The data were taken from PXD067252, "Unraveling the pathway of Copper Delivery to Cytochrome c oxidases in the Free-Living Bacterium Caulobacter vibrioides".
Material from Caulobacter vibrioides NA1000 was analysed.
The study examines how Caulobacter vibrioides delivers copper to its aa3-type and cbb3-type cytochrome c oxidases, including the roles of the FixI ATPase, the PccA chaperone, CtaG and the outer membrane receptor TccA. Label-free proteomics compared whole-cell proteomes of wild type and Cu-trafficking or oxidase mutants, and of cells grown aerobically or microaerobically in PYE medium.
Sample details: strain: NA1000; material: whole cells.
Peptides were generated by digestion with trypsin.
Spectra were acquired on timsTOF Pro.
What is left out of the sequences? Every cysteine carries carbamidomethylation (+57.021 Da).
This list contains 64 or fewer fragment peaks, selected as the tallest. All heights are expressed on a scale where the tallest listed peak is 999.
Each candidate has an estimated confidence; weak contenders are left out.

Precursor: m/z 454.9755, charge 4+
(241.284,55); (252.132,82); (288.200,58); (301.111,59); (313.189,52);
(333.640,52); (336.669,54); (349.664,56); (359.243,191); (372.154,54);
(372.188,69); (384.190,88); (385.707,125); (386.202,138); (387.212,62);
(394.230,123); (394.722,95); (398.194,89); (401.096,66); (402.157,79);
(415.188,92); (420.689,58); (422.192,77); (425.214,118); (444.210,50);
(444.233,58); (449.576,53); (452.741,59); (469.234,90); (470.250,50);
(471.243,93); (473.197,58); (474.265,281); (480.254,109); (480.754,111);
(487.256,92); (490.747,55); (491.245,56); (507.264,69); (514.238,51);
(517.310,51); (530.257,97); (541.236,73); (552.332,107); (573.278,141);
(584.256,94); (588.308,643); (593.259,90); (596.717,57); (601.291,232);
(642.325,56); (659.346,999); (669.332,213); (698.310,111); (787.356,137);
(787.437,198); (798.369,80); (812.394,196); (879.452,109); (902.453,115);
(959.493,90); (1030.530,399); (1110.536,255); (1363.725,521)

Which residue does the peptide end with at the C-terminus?
The residue is arginine (R).

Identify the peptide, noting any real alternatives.
AKGETNADAGDKANDAIR, probability 0.99

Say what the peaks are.
288.20 is y_2, 301.11 is internal-NAD, 336.67 is b_7 2+, 359.24 is y_3, 372.19 is internal-AGDK, 385.71 is y_7-NH3 2+, 386.20 is b_4, 394.23 is y_7 2+, 420.69 is b_9-H2O 2+, 444.21 is y_13 3+, 469.23 is b_5-H2O, 471.24 is y_9-H2O 2+, 474.27 is y_4, 480.25 is y_9 2+, 480.75 is y_9 2+ isotope, 487.26 is b_5, 507.26 is y_10-NH3 2+, 573.28 is y_11 2+, 584.26 is b_6-NH3, 588.31 is y_5, 601.29 is b_6, 642.33 is y_6-NH3, 659.35 is y_6, 787.36 is b_8, 787.44 is y_7, 902.45 is y_8, 959.49 is y_9, 1030.53 is y_10

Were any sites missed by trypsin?
2 in total, after K2 and K12.

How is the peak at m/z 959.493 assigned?
The signal at m/z 959.493 is annotated y_9: the last 9 residues (GDKANDAIR), charge 1+.

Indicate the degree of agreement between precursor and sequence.
Computed m/z 454.9751, giving +1.0 ppm error.

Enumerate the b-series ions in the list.
b4, b5, b6, b7 and b8.